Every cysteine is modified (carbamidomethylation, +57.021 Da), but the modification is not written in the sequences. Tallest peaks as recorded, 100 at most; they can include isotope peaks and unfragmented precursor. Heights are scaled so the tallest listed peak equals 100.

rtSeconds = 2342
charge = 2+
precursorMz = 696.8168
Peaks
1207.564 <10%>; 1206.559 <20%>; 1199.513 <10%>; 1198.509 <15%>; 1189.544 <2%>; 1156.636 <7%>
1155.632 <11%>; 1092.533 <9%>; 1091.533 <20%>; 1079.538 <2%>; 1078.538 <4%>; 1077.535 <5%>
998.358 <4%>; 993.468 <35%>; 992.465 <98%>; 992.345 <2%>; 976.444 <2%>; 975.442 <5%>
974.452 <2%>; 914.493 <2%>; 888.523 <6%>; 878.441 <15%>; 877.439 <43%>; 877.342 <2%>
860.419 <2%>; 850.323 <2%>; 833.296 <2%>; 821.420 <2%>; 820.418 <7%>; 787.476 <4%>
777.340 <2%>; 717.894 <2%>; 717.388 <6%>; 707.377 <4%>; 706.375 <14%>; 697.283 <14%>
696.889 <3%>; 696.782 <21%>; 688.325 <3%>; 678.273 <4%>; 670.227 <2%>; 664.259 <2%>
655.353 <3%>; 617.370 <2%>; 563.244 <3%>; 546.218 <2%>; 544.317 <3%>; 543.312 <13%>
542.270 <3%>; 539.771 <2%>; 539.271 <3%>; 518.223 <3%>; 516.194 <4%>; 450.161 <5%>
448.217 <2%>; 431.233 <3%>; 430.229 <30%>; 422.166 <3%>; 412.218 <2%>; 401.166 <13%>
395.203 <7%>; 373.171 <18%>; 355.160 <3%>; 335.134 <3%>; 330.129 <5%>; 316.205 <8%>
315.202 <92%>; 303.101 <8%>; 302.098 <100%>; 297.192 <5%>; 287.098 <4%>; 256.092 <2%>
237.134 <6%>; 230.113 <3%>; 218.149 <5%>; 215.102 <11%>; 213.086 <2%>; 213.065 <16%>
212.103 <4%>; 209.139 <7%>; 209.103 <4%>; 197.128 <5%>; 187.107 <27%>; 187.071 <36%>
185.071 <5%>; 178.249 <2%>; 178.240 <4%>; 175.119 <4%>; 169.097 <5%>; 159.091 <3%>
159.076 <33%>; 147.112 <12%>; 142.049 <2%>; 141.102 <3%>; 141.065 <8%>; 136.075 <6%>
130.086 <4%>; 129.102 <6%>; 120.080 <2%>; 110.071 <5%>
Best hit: N(deam)ADVDGNYLDPAK (98%)
Formula: C59H89N15O24
Theoretical neutral mass: 1391.6205 Da
Error: -1.0 ppm
Matched intensity: 75%
Bond coverage: 11 of 12
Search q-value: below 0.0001
Annotated peaks: 129.102 y1-H2O+, 130.086 y1-NH3+, 136.075 Imm-Y, 141.102 int. PA-CO, 147.112 y1+, 159.076 a2+, 169.097 int. PA, 187.071 b2+, 187.107 int. DV-CO, 213.086 int. DP, 215.102 int. DV, 218.149 y2+, 287.098 int. DGN, 297.192 y3-H2O+, 302.098 b3+, 303.101 b3+ iso1, 315.202 y3+, 316.205 y3+ iso1, 330.129 int. DVD, 335.134 int. GNY, 373.171 a4+, 401.166 b4+, 412.218 y4-H2O+, 430.229 y4+, 431.233 y4+ iso1, 448.217 int. GNYL, 450.161 int. DGNY, 516.194 b5+, 543.312 y5+, 544.317 y5+ iso1, 670.227 b7-NH3+, 706.375 y6+, 707.377 y6+ iso1, 820.418 y7+, 821.420 y7+ iso1, 833.296 b8-NH3+, 850.323 b8+, 860.419 y8-NH3+, 877.439 y8+, 878.441 y8+ iso1, 974.452 y9-H2O+, 975.442 y9-NH3+, 976.444 y9-NH3+ iso1, 992.465 y9+, 993.468 y9+ iso1, 1091.533 y10+, 1092.533 y10+ iso1, 1189.544 y11-NH3+, 1206.559 y11+, 1207.564 y11+ iso1

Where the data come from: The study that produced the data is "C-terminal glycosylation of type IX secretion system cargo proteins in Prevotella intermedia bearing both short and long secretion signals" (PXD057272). The sample comes from Prevotella intermedia ATCC 25611 = DSM 20706. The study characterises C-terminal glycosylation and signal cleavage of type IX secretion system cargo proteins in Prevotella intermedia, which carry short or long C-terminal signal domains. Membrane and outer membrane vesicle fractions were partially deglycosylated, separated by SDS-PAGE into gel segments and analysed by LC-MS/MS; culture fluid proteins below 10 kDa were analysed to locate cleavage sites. Recorded for this sample: strain: ATCC 25611; medium: brain-heart infusion and tryptic soy broth with hemin, vitamin K and cysteine; time: 24 h growth. Protein cleavage by trypsin. Acquisition: HCD on Orbitrap Fusion Lumos.